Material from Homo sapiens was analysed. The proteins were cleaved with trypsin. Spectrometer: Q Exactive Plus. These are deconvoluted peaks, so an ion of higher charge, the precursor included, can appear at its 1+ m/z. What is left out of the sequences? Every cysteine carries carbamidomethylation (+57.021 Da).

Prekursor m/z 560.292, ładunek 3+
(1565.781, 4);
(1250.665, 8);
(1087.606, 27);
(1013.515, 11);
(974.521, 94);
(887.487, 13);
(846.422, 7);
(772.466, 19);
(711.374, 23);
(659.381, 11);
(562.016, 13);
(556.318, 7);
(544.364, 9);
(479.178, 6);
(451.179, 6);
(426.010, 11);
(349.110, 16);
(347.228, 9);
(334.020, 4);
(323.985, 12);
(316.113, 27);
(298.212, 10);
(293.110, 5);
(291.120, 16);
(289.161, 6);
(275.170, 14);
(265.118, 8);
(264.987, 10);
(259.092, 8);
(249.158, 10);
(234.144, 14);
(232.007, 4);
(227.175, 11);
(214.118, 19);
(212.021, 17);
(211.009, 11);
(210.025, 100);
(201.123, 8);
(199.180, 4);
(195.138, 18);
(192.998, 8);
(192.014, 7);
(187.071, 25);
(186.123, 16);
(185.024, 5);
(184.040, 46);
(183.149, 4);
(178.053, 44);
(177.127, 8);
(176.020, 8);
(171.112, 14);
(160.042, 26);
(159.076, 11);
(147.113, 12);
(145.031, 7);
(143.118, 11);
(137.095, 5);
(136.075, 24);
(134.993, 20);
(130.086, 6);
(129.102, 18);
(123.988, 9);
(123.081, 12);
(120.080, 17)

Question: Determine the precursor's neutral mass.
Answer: A neutral mass of 1677.854 Da follows from (m/z − 1.00728) × 3.

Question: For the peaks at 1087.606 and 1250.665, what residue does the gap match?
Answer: Delta = 163.059; match: tyrosine (Y) (residue mass 163.063).

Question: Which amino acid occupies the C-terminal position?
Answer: The residue is lysine (K).

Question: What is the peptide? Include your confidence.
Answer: IGEEYISDLDQLRK
Certainty: high, 99%

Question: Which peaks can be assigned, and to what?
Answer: y8 974.521, internal GEE 316.113, y9 1087.606, imm(Y) 136.075, y6 772.466, y1-18 129.102, b2 171.112, y7 887.487, y1 147.113, y5 659.381, a2 143.118, y10 1250.665, internal GEEY 479.178, y1-17 130.086, y13 1565.781